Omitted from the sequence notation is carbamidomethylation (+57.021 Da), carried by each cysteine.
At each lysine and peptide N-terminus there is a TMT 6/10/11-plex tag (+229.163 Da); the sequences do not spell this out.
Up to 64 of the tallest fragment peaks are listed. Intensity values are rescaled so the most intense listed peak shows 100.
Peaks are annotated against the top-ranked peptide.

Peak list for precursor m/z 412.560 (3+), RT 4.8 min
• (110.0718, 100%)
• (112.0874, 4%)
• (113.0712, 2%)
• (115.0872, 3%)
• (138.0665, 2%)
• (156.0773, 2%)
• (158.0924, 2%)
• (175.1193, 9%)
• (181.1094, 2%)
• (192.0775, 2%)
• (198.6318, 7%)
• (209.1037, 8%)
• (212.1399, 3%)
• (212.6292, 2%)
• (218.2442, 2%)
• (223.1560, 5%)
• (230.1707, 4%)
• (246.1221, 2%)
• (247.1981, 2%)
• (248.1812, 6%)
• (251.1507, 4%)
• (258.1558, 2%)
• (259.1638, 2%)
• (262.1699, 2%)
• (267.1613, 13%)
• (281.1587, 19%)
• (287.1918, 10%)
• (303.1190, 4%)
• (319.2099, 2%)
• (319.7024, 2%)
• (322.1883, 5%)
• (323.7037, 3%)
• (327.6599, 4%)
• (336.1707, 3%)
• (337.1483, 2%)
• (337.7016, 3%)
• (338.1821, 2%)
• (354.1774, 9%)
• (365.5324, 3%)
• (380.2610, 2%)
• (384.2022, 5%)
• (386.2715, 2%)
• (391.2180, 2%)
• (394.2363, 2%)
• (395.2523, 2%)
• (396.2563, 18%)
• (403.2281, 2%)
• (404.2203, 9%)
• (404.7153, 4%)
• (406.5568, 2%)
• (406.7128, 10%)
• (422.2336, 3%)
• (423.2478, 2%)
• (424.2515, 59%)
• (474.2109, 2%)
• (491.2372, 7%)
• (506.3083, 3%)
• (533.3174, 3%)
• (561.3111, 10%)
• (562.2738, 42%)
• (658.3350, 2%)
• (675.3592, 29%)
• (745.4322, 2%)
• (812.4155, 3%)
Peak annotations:
  110.0718 immonium H
  112.0874 immonium R-NH3
  158.0924 y(1)-NH3
  175.1193 y(1)
  212.6292 b(2)²⁺
  223.1560 int HL-CO
  230.1707 tag ion
  246.1221 y(3)²⁺
  251.1507 int HL
  281.1587 b(3)²⁺
  287.1918 b(1)
  322.1883 int HLA
  337.7016 b(4)²⁺
  338.1821 y(2)
  396.2563 a(2)
  406.5568 prec-H2O³⁺
  406.7128 y(6)²⁺
  424.2515 b(2)
  474.2109 y(3)-NH3
  491.2372 y(3)
  533.3174 a(3)
  561.3111 b(3)
  562.2738 y(4)
  658.3350 y(5)-NH3
  675.3592 y(5)
  745.4322 b(5)
  812.4155 y(6)
Matches:
1) GHHLAH(ox)YR (confidence 30%)
2) something else (confidence 70%)

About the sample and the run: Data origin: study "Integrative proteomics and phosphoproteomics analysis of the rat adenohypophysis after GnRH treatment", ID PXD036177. The analysed material came from Rattus norvegicus. Recorded for this sample: material: adenohypophysis; multiplexed conditions: negative control and GnRH (gonadorelin) treated. Protein digestion was performed with trypsin. Fragmentation by HCD; spectra measured on Q Exactive HF.